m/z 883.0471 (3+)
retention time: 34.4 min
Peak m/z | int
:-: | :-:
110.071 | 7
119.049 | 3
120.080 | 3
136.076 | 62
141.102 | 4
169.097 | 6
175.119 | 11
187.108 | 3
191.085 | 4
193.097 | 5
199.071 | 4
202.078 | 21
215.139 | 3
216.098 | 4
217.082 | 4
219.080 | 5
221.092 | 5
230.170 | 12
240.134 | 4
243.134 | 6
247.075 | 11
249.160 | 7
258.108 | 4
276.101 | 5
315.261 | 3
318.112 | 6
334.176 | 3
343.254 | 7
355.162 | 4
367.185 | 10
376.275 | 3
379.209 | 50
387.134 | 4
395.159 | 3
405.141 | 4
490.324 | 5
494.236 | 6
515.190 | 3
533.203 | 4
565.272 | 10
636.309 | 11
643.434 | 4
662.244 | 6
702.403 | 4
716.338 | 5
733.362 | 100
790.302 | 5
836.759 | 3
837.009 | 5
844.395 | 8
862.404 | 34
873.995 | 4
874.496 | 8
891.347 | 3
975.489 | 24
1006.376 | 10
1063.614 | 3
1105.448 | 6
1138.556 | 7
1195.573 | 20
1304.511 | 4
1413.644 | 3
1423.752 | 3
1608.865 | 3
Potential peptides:
  MDASQEQTDVESMGYLEPAADGFR - 99%
Mods: none; Elemental formula: C110H167N29O43S2; Theoretical neutral mass: 2646.1214 Da; Precursor error: -0.7 ppm; Share of listed intensity explained: 80%; Backbone bonds with an ion: 20 of 23; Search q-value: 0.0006; Measured neutral mass: 2646.119 Da
Identified fragments: 120.080 (immonium F), 136.076 (immonium Y), 141.102 (int. PA-CO), 169.097 (int. PA), 175.119 (y1), 193.097 (int. GY-CO), 199.071 (int. TD-H2O), 215.139 (int. LE-CO), 216.098 (int. SQ), 217.082 (int. TD), 219.080 (a2), 221.092 (int. GY), 240.134 (int. PAA), 243.134 (int. LE), 247.075 (b2), 258.108 (int. QE), 276.101 (int. SMG), 318.112 (b3), 334.176 (int. GYL), 355.162 (int. PAAD), 367.185 (y7++), 379.209 (y3), 387.134 (b4-H2O), 405.141 (b4), 494.236 (y4), 515.190 (b5-H2O), 533.203 (b5), 565.272 (y5), 636.309 (y6), 662.244 (b6), 716.338 (y7-NH3), 733.362 (y7), 790.302 (b7), 844.395 (y8-H2O), 862.404 (y8), 891.347 (b8), 975.489 (y9), 1006.376 (b9), 1105.448 (b10), 1138.556 (y10), 1195.573 (y11), 1413.644 (y13)

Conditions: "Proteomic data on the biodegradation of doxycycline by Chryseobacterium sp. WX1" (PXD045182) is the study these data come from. In terms of species, the sample is from Chryseobacterium sp. P567. The sample: strain: WX1; material: cells; time: 24 h; medium: doxycycline degradation medium. Proteins were digested with trypsin. Instrument: Orbitrap Exploris 480; fragmentation: HCD.